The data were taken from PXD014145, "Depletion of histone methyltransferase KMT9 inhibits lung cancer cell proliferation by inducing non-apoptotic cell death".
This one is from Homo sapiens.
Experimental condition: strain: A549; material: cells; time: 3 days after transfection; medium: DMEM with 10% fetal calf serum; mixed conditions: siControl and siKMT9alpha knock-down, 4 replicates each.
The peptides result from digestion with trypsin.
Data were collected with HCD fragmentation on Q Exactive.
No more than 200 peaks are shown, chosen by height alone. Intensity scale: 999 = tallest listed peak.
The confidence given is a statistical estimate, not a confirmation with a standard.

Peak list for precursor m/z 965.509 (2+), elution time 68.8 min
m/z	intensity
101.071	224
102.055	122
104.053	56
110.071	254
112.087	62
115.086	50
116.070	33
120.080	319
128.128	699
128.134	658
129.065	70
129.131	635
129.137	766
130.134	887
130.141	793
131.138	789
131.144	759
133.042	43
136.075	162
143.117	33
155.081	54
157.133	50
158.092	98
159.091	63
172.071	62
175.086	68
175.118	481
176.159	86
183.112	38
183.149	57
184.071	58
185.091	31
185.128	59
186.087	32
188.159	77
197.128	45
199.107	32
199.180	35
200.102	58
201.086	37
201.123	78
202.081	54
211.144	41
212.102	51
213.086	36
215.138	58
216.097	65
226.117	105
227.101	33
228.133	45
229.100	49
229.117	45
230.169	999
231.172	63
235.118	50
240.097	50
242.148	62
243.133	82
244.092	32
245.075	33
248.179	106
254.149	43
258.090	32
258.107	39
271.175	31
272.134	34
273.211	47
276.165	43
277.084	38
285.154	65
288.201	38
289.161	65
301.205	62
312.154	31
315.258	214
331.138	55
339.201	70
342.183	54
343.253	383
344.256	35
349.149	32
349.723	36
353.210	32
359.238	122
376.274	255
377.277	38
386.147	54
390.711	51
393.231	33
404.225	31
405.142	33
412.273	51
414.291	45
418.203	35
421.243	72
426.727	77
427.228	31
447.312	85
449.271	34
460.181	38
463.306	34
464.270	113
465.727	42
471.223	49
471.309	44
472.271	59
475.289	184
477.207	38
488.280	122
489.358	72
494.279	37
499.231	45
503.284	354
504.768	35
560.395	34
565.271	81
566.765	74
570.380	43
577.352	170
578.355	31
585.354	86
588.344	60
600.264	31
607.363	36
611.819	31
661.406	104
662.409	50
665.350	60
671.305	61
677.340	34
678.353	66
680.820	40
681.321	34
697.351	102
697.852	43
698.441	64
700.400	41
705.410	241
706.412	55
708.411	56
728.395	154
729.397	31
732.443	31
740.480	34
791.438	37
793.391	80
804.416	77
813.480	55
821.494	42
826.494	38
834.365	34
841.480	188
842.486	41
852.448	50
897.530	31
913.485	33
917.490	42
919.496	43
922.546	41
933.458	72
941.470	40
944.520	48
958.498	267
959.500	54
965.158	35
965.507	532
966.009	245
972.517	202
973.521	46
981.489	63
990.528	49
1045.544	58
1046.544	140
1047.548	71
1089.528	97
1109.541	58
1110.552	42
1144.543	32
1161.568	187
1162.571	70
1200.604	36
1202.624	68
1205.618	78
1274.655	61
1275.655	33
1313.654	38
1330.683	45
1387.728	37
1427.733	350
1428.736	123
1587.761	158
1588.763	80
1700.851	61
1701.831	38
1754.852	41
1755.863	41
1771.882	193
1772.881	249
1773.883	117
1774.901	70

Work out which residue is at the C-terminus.
Arginine [R].

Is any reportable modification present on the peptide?
Yes, list a TMT 6/10/11-plex tag on the N-terminus and carbamidomethylation on C2.

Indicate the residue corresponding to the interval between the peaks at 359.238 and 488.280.
Between the peaks lies a gap of 129.042, matching glutamate (E), for which the residue mass is 129.043.

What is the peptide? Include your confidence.
1. [TMT6plex]-LC[Carbamidomethyl]PQLMPMLEEALR | very strong, 99%

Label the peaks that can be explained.
101.071 is imm. Q; 102.055 is imm. E; 104.053 is imm. M; 112.087 is imm. R-NH3; 128.128 is reporter ion; 128.134 is reporter ion; 129.131 is reporter ion; 129.137 is reporter ion; 130.134 is reporter ion; 130.141 is reporter ion; 131.138 is reporter ion; 131.144 is reporter ion; 133.042 is imm. C(cam); 158.092 is y1-NH3; 175.118 is y1; 230.169 is whole tag; 231.172 is whole tag M+1; 271.175 is y2-NH3; 288.201 is y2; 315.258 is a1; 339.201 is internal PQL; 342.183 is internal LMP; 343.253 is b1; 344.256 is b1 M+1; 359.238 is y3; 386.147 is internal C[Carbamidomethyl]PQ; 471.223 is internal PMLE; 475.289 is a2; 488.280 is y4; 499.231 is internal C[Carbamidomethyl]PQL; 503.284 is b2; 600.264 is internal PMLEE; 671.305 is internal PMLEEA; 700.400 is a4; 728.395 is b4; 729.397 is b4 M+1; 813.480 is a5; 841.480 is b5; 842.486 is b5 M+1; 941.470 is y8-NH3; 944.520 is a6; 958.498 is y8; 959.500 is y8 M+1; 965.507 is prec++; 966.009 is prec++ M+1; 972.517 is b6; 973.521 is b6 M+1; 1200.604 is b8; 1202.624 is y10; 1313.654 is y11-NH3; 1330.683 is y11; 1427.733 is y12; 1428.736 is y12 M+1; 1587.761 is y13; 1588.763 is y13 M+1

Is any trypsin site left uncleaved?
No missed cleavages.